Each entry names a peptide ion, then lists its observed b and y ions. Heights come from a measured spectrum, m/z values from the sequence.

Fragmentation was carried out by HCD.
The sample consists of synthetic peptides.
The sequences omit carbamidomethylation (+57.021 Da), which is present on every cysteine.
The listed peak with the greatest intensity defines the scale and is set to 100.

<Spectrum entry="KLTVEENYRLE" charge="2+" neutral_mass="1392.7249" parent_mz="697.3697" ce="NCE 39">
<mzs>148.06 242.19 261.14 343.23 417.25 442.30 567.30 571.34 580.31 694.35 814.43 823.39 952.44 977.49 1051.51 1152.55 1265.64</mzs>
<intensities>4.7 38.7 10.1 12.0 17.1 3.0 2.2 1.3 19.6 45.0 0.9 47.7 59.5 7.5 44.3 100.0 31.8</intensities>
<ion>"y1" "b2" "y2" "b3" "y3" "b4" "b9 2+" "b5" "y4" "y5" "b7" "y6" "y7" "b8" "y8" "y9" "y10"</ion>
</Spectrum>

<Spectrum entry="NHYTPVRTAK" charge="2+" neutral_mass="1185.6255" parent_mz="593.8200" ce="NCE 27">
<mzs>147.11 252.11 415.17 475.30 516.22 520.77 536.80 671.42 772.47 935.53 969.49 1040.53</mzs>
<intensities>9.2 100.0 33.1 2.4 20.0 12.4 28.7 44.9 58.3 85.4 2.3 3.7</intensities>
<ion>"y1" "b2" "b3" "y4" "b4" "b9 2+" "y9 2+" "y6" "y7" "y8" "b8" "b9"</ion>
</Spectrum>

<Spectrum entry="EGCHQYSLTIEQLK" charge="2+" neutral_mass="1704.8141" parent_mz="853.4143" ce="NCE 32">
<mzs>147.11 260.20 347.10 388.26 484.16 517.30 538.73 612.22 630.38 659.79 680.37 731.43 760.38 775.28 788.89 862.31 931.55 975.40 1076.45 1094.61 1189.53 1222.67 1318.57 1446.63 1559.72</mzs>
<intensities>85.4 89.4 22.2 49.0 59.9 87.5 29.5 85.5 31.7 22.5 77.9 46.2 14.5 50.0 31.1 27.4 95.6 44.1 62.1 100.0 23.6 58.3 47.9 23.7 7.7</intensities>
<ion>"y1" "y2" "b3" "y3" "b4" "y4" "b9 2+" "b5" "y5" "b11 2+" "y11 2+" "y6" "y12 2+" "b6" "y13 2+" "b7" "y8" "b8" "b9" "y9" "b10" "y10" "b11" "b12" "b13"</ion>
</Spectrum>

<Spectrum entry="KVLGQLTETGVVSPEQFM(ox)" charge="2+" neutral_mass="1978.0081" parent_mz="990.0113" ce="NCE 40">
<mzs>166.05 228.17 313.12 341.25 441.18 514.29 526.33 570.22 639.42 667.28 740.47 754.31 869.51 970.56 1027.58 1126.65 1225.72 1312.75</mzs>
<intensities>100.0 3.0 74.7 7.3 7.5 1.7 8.9 1.1 10.5 20.4 4.4 4.3 6.1 3.8 10.5 11.1 3.3 2.1</intensities>
<ion>"y1" "b2" "y2" "b3" "y3" "b10 2+" "b5" "y4" "b6" "y5" "b7" "y6" "b8" "b9" "b10" "b11" "b12" "b13"</ion>
</Spectrum>

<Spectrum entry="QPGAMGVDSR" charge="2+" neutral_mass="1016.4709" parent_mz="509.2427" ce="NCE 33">
<mzs>175.12 226.12 262.15 283.14 332.66 354.18 377.18 445.21 476.25 533.27 664.31 735.35 756.33 792.37 889.42</mzs>
<intensities>12.2 2.2 100.0 0.5 4.7 0.5 14.8 5.1 8.4 85.9 43.4 3.6 7.0 31.8 1.7</intensities>
<ion>"y1" "b2" "y2" "b3" "y6 2+" "b4" "y3" "y9 2+" "y4" "y5" "y6" "y7" "b8" "y8" "y9"</ion>
</Spectrum>

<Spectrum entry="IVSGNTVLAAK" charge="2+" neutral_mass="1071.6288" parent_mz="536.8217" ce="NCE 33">
<mzs>147.11 213.16 218.15 289.19 300.19 357.21 402.27 501.34 572.30 602.39 716.43 773.45 860.48 959.55</mzs>
<intensities>23.6 25.4 10.0 12.8 2.1 1.7 20.1 6.7 3.8 6.2 3.8 19.3 100.0 14.1</intensities>
<ion>"y1" "b2" "y2" "y3" "b3" "b4" "y4" "y5" "b6" "y6" "y7" "y8" "y9" "y10"</ion>
</Spectrum>

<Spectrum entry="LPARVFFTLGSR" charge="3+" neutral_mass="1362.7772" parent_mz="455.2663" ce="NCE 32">
<mzs>175.12 211.14 216.63 262.15 267.16 319.17 432.26 438.28 533.30 537.35 541.81 577.33 625.85 680.37 684.42 827.44 831.49 926.51 932.54</mzs>
<intensities>5.2 1.3 1.3 1.8 0.7 24.8 19.7 0.5 18.0 2.4 3.0 21.4 100.0 6.1 4.7 3.2 2.5 4.4 2.2</intensities>
<ion>"y1" "b2" "y4 2+" "y2" "y5 2+" "y3" "y4" "b4" "y5" "b5" "y9 2+" "y10 2+" "y11 2+" "y6" "b6" "y7" "b7" "y8" "b8"</ion>
</Spectrum>

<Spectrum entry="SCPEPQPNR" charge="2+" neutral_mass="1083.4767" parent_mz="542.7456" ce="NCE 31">
<mzs>175.12 248.07 306.17 345.12 386.21 419.21 474.17 499.23 514.27 611.33 740.37 837.42</mzs>
<intensities>1.0 28.8 17.3 0.5 7.9 19.6 1.9 2.2 0.4 60.6 4.1 100.0</intensities>
<ion>"y1" "b2" "y5 2+" "b3" "y3" "y7 2+" "b4" "y8 2+" "y4" "y5" "y6" "y7"</ion>
</Spectrum>